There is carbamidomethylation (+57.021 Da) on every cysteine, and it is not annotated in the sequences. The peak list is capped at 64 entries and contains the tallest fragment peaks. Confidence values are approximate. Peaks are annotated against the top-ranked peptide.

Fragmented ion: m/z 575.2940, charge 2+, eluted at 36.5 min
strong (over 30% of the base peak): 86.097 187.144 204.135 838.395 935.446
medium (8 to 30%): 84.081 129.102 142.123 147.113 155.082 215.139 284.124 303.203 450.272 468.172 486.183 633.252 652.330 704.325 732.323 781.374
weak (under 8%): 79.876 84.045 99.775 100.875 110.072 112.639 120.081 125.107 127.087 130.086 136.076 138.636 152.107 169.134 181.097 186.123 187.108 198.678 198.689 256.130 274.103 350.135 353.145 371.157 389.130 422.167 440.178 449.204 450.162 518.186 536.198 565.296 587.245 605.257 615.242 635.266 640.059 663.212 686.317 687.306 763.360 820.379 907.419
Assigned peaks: 84.045 imm E-H2O | 84.081 imm K-NH3 | 86.097 imm L/I | 120.081 imm F | 127.087 internal PG-CO | 129.102 y1-H2O | 130.086 y1-NH3 | 147.113 y1 | 155.082 internal PG | 186.123 y2-H2O | 187.108 y2-NH3 | 187.144 a2 | 204.135 y2 | 215.139 b2 | 256.130 internal TPG | 274.103 internal GES | 284.124 internal PGE | 303.203 y3 | 350.135 internal SDF | 371.157 internal PGES | 389.130 internal GESD | 449.204 internal SDFV | 450.272 y4 | 486.183 internal PGESD | 565.296 y5 | 633.252 internal PGESDF | 652.330 y6 | 763.360 y7-H2O | 781.374 y7 | 820.379 y8-H2O | 838.395 y8 | 935.446 y9
Shortlist:
1. LTPGESDFVGK (prob. 0.99)
Molecular formula: C51H80N12O18; Precursor mass error: +1.8 ppm; Share of listed intensity explained: 81%; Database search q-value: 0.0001; Neutral mass: 1148.573 Da; Order not fixed by the main ion series: L1-T2

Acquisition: The biological source of the sample is Schistosoma mansoni. The protease used was trypsin.